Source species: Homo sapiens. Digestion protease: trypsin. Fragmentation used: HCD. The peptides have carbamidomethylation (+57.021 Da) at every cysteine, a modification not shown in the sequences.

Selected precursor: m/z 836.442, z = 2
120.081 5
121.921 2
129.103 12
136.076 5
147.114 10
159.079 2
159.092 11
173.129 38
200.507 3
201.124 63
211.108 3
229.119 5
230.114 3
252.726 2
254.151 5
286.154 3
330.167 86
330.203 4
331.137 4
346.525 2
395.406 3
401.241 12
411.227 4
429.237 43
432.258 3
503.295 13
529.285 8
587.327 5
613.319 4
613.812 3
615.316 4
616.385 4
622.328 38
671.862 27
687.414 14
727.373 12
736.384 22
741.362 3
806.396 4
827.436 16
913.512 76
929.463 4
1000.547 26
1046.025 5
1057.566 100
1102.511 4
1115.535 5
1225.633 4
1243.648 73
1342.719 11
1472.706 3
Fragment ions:
y1 +K: 147.11
y3 +RE: 432.26
y4 +A: 503.30
y5 +L: 616.39
y6 +A: 687.41
y8 +PE: 913.51
y9 +S: 1000.55
y10 +G: 1057.57
y10²⁺: 529.29
y11 +W: 1243.65
y11²⁺: 622.33
y12 +V: 1342.72
y12²⁺: 671.86
y13²⁺ +E: 736.38
b2 +SL: 201.12
b3 +E: 330.17
b4 +V: 429.24
b5 +W: 615.32
y1-H2O: 129.10
y11-H2O: 1225.63
y11-H2O²⁺: 613.32
y11-NH3²⁺: 613.81
y13-H2O²⁺: 727.37
b4-H2O: 411.23
b7-H2O: 741.36
a2: 173.13
a4: 401.24
parent-H2O²⁺: 827.44
internal EV-H2O: 211.11
internal EV: 229.12
internal VW: 286.15
Imm-W: 159.09
Assignment: SLEVWGSPEALAREK
Probability correct: 99%
Not ruled out: -
Modified residues: none; Matched intensity: 91%; Neutral mass: 1670.869 Da